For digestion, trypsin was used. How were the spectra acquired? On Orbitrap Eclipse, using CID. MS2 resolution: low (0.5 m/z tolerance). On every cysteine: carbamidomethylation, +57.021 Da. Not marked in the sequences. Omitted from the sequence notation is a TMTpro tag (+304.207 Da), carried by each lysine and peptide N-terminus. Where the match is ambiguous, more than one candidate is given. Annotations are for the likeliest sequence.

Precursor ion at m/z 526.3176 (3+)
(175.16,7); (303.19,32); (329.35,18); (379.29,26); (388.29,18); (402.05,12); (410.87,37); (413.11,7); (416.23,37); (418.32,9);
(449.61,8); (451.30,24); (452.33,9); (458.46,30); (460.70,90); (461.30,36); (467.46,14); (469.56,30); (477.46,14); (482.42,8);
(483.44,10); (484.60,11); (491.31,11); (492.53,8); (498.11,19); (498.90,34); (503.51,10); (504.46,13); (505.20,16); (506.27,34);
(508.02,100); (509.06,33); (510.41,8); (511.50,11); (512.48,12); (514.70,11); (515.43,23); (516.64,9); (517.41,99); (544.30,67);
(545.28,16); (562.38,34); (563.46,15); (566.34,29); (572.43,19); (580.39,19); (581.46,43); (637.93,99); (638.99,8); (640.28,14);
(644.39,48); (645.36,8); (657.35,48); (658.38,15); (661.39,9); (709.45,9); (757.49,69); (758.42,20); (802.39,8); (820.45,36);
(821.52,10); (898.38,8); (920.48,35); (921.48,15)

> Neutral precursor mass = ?
Neutral mass: 1575.931 Da; formula: (m/z − 1.00728) × 3.

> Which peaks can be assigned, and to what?
* 175.16 = y1+ +R
* 303.19 = y2+ +Q
* 416.23 = y3+ +L
* 544.30 = y4+ +Q
* 657.35 = y5+ +I
* 329.35 = y5++
* 820.45 = y6+ +Y
* 410.87 = y6++
* 467.46 = y7++ +I
* 580.39 = y9++ +PE
* 418.32 = b1+ +L
* 515.43 = b2+ +P
* 644.39 = b3+ +E
* 757.49 = b4+ +I
* 920.48 = b5+ +Y
* 460.70 = b5++
* 517.41 = b6++ +I
* 581.46 = b7++ +Q
* 637.93 = b8++ +L
* 572.43 = b7-H2O++
* 545.28 = y4+ isotope
* 645.36 = b3+ isotope
* 658.38 = y5+ isotope
* 758.42 = b4+ isotope
* 821.52 = y6+ isotope
* 921.48 = b5+ isotope

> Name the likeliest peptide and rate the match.
LPEIYIQLQR [confident]

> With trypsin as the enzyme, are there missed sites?
There are none.

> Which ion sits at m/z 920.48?
What appears at m/z 920.48 is b5+, namely the first 5 residues (LPEIY), charge 1+.

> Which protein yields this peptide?
EH domain-containing protein 4 (EHD4, Q9H223), residues 338 to 347.

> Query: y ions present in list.
y1, y2, y3, y4, y5, y6, y7 and y9.